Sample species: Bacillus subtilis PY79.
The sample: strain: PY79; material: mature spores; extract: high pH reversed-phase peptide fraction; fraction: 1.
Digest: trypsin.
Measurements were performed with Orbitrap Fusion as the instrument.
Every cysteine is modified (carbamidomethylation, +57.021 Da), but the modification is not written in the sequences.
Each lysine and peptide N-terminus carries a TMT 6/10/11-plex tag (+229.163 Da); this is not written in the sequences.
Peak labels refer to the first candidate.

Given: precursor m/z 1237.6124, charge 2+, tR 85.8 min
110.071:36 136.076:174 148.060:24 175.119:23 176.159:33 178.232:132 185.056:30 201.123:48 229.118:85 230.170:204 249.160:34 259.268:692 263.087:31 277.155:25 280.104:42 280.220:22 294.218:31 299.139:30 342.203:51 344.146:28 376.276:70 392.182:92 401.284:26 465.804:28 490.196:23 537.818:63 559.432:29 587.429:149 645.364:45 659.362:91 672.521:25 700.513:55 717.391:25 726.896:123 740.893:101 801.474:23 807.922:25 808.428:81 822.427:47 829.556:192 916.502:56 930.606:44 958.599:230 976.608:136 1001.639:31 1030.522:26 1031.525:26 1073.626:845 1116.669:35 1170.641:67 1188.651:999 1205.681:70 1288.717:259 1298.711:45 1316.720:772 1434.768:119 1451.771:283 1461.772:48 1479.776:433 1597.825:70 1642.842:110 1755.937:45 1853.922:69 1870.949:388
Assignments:
y1+: 148.060
y2+: 263.087
b1+: 587.429
b2+: 700.513
b3+: 829.556
b4+: 958.599
b5+: 1073.626
b6+: 1188.651
b7+: 1316.720
b8+: 1479.776
b9+: 1642.842
b10+: 1755.937
b11+: 1870.949
b6-H2O+: 1170.641
b7-H2O+: 1298.711
b8-H2O+: 1461.772
b11-NH3+: 1853.922
a1+: 559.432
a2+: 672.521
a4+: 930.606
a7+: 1288.717
a8+: 1451.771
int(LD-CO): 201.123
int(LD): 229.118
int(YL-CO): 249.160
int(YL): 277.155
int(LDL): 342.203
int(LDD): 344.146
int(YLD): 392.182
Imm-Y: 136.076
whole tag: 230.170
Best hit: KIEEN(deam)DQYYLDLLDDE, 99%
PTMs: deamidation on N5 | Monoisotopic mass: 2473.2154 Da | Error: -2.1 ppm | Explained intensity: 71% | Protein: Immunity protein YxxD (yxxD, P40737) | Precursor neutral mass: 2473.210 Da | Stretches of unproven order: L12-D14